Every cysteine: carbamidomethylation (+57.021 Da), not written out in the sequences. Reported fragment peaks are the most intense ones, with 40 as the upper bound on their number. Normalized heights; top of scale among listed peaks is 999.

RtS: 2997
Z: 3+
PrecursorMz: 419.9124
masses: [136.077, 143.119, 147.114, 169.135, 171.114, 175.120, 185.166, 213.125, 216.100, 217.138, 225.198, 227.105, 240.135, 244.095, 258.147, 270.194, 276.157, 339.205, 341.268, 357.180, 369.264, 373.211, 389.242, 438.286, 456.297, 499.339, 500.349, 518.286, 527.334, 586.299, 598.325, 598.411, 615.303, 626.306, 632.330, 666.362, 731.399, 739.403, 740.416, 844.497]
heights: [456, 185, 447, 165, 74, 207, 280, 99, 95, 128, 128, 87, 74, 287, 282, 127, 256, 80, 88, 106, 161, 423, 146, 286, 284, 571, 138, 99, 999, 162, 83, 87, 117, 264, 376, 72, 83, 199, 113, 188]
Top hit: RLVSAVNEIEK
Estimated probability: 99%
Theoretical neutral mass: 1256.7089 Da; Matched intensity: 60%; Bonds covered: 9 of 10; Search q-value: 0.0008; Order not shown by the fragments: R1-L2
Annotated peaks: 143.119 int AV-CO | 147.114 y(1) | 171.114 int AV | 216.100 int NE-CO | 244.095 int NE | 258.147 y(2)-H2O | 270.194 b(2) | 276.157 y(2) | 341.268 a(3) | 357.180 int NEI | 369.264 b(3) | 389.242 y(3) | 438.286 b(4)-H2O | 456.297 b(4) | 499.339 a(5) | 518.286 y(4) | 527.334 b(5) | 615.303 y(5)-NH3 | 632.330 y(5) | 731.399 y(6)

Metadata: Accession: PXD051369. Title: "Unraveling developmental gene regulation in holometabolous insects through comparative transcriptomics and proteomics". Organism of origin: Bombyx mori. Conditions of this sample: material: whole animal; time: egg, freshly laid (white); stage: egg. Digestion of the proteins employed trypsin. Run on Orbitrap Exploris 480, fragmented with HCD.